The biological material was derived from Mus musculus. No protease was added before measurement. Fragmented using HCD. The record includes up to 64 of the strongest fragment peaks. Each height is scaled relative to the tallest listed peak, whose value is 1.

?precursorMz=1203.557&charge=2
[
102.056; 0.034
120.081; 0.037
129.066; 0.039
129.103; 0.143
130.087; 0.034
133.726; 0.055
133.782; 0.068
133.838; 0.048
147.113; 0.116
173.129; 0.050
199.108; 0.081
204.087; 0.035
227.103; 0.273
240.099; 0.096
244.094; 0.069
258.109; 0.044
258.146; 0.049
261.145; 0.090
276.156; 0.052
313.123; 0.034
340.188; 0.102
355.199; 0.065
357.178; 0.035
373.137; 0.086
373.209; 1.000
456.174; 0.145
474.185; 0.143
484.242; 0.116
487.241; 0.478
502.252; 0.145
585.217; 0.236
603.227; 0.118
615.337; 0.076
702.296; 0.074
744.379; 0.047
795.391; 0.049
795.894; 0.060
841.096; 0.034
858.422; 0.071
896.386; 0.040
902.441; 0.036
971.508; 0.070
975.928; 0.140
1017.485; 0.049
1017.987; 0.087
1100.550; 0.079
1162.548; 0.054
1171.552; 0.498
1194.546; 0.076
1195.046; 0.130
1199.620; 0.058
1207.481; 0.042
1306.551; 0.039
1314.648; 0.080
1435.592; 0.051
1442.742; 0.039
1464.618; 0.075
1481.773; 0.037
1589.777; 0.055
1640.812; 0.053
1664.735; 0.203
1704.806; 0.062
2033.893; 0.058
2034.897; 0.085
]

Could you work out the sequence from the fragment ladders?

The uncharged mass of the precursor at m/z 1203.557 (2+) is 2405.099 Da.

y fragments, read from the C-terminus, starting with one water and one proton (19.018):
y1 147.113: +128.095 = K
y2 276.156: +129.043 = E
y3 373.209: +97.053 = P
y4 502.252: +129.043 = E
y5 615.337: +113.085 = L/I
y6 744.379: +129.042 = E
y7 858.422: +114.043 = N
y8 971.508: +113.086 = L/I
y9 1100.550: +129.042 = E
y10 1199.620: +99.070 = V
y11 1314.648: +115.028 = D
y12 1442.742: +128.094 = K
y13 1589.777: +147.035 = M(+15.99)
y14 1704.806: +115.029 = D
Gap between the last y ion and the whole peptide (MH+): 701.30 = a stretch of undetermined residues

b-ion series, N-terminus onward, starting at 1.007 (a proton):
b2 258.109: +257.102 = possibly A + W, or E + Q
b3 373.137: +115.028 = D
b4 474.185: +101.048 = T
b5 603.227: +129.042 = E
b6 702.296: +99.069 = V
b(n) 1207.481: +505.185 = a stretch of undetermined residues
b(n) 1306.551: +99.070 = V
b(n) 1435.592: +129.041 = E
b(n) 2033.893: +598.301 = a stretch of undetermined residues
Going from the last b ion to the whole peptide (MH+ minus water): 354.20 = a stretch of undetermined residues

The steps fix {257.102}DTEVDM(ox)KDVELNELEPEK, where a mass stands for residues that they leave open. L stands for leucine or isoleucine, which have the same mass.

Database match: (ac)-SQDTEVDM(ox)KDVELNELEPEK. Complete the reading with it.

(ac)-SQ accounts for the 257.102 gap (calc. 257.101).
Its calculated mass is 2405.079 Da, and the precursor gives 2405.099.

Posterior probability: 0.99
Peak annotations: a1 at 102.056, y1-18 at 129.103, y1-17 at 130.087, y1 at 147.113, int. EP-28 at 199.108, int. EP at 227.103, b2-18 at 240.099, int. QD at 244.094, b2 at 258.109, y2-18 at 258.146, y2 at 276.156, int. LEP at 340.188, y3-18 at 355.199, int. ELN at 357.178, b3 at 373.137, y3 at 373.209, b4-18 at 456.174, b4 at 474.185, y4-18 at 484.242, y4 at 502.252, b5-18 at 585.217, b5 at 603.227, y5 at 615.337, b6 at 702.296, y6 at 744.379, y13(2+) at 795.391, y13(2+) iso1 at 795.894, y7 at 858.422, b15(2+) at 896.386, y15(2+) at 902.441, y8 at 971.508, y17(2+) at 1017.485, y17(2+) iso1 at 1017.987, y9 at 1100.550, precursor-64(2+) at 1171.552, precursor-18(2+) at 1194.546, precursor-17(2+) at 1195.046, y10 at 1199.620, b10 at 1207.481, b11 at 1306.551, y11 at 1314.648, b12 at 1435.592, y12 at 1442.742, y13 at 1589.777, y14-64 at 1640.812, y14 at 1704.806, b17 at 2033.893, b17 iso1 at 2034.897